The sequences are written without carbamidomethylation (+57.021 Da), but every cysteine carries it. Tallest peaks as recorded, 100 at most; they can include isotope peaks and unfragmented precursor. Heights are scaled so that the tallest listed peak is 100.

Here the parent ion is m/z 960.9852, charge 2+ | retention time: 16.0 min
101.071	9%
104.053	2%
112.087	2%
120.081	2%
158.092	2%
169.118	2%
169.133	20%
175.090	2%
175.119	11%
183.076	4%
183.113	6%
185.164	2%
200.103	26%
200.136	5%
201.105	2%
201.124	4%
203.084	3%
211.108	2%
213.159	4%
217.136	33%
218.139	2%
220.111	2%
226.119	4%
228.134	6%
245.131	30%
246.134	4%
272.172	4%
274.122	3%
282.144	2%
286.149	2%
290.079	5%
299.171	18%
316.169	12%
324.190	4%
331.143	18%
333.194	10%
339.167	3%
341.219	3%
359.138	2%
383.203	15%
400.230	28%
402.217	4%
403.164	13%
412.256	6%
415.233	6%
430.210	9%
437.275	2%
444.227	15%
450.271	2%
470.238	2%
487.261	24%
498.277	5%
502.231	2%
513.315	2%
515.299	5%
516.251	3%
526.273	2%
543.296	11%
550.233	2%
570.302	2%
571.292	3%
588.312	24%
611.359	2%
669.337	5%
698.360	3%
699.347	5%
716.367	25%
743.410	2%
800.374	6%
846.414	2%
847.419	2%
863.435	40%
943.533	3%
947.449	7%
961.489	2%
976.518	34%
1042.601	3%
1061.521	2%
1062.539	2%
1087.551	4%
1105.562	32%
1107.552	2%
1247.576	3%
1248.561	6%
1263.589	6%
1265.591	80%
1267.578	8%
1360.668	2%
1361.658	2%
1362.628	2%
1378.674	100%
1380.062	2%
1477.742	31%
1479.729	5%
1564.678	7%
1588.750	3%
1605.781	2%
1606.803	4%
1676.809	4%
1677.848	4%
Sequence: LMAQVLCELFQTSPQR, 0.99
Calculated monoisotopic mass: 1919.9597 Da | Mass error: -2.0 ppm | Share of listed intensity explained: 81% | Backbone bonds with an ion: 13 of 15 | Order not fixed by the main ion series: L1-M2, P14-Q15
Matched peaks: 101.071 -> imm(Q), 104.053 -> imm(M), 112.087 -> imm(R-NH3), 120.081 -> imm(F), 158.092 -> y1-NH3, 175.090 -> internal MA-CO, 175.119 -> y1, 185.164 -> internal VL-CO, 200.103 -> internal AQ, 201.105 -> internal AQ iso1, 203.084 -> internal MA, 213.159 -> internal VL, 217.136 -> a2, 218.139 -> a2 iso1, 226.119 -> internal PQ, 228.134 -> internal QV, 245.131 -> b2, 246.134 -> b2 iso1, 274.122 -> internal LC, 286.149 -> y2-NH3, 290.079 -> internal CE, 299.171 -> internal AQV, 316.169 -> b3, 331.143 -> internal MAQ, 341.219 -> internal QVL, 383.203 -> y3-NH3, 400.230 -> y3, 403.164 -> internal LCE, 412.256 -> internal AQVL, 430.210 -> internal MAQV, 444.227 -> b4, 470.238 -> y4-NH3, 487.261 -> y4, 502.231 -> internal VLCE, 515.299 -> a5, 516.251 -> internal LCEL, 526.273 -> b5-NH3, 543.296 -> b5, 550.233 -> internal CELF, 570.302 -> y5-H2O, 588.312 -> y5, 698.360 -> y6-H2O, 699.347 -> y6-NH3, 716.367 -> y6, 846.414 -> y7-NH3, 863.435 -> y7, 976.518 -> y8, 1087.551 -> y9-H2O, 1105.562 -> y9, 1247.576 -> y10-H2O, 1248.561 -> y10-NH3, 1265.591 -> y10, 1360.668 -> y11-H2O, 1361.658 -> y11-NH3, 1378.674 -> y11, 1477.742 -> y12

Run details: Cell lysates digested, peptides fractionated into many fractions (possibly stable isotope labelled), analysed by LC-MS/MS on an Orbitrap Fusion Lumos; reanalysed with MaxQuant. Conditions of this sample: material: cells. Protease: trypsin. These spectra were measured on Orbitrap Fusion Lumos.